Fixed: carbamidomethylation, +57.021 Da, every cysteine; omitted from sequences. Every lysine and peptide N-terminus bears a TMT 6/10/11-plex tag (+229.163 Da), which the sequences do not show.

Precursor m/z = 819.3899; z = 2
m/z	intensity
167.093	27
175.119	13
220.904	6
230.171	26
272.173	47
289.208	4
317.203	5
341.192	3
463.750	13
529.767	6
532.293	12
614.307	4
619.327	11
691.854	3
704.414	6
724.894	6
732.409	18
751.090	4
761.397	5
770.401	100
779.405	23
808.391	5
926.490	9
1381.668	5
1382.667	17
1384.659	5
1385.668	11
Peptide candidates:
#1 SSQSLLNS[Phospho]RT[Phospho]R 98%
Modifications: phosphorylation on S8 and phosphorylation on T10 | Calculated mass: 1636.7538 Da | Order taken from the database: S2-Q3, L6-T10
Assigned peaks:
- 175.119: y1
- 230.171: intact tag
- 289.208: a1
- 317.203: b1
- 532.293: b3
- 619.327: b4
- 704.414: a5
- 732.409: b5
- 770.401: p-H3PO4²⁺
- 808.391: y6-H3PO4

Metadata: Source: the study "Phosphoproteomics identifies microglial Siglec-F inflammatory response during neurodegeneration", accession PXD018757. Sample organism: Mus musculus. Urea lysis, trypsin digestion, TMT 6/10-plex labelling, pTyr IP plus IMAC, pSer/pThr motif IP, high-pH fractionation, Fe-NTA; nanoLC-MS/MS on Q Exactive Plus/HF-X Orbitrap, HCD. The sample: method: TMT labelled, phosphopeptide enrichment, LC-MS/MS. Proteins were proteolysed with trypsin. Peptides were fragmented with HCD.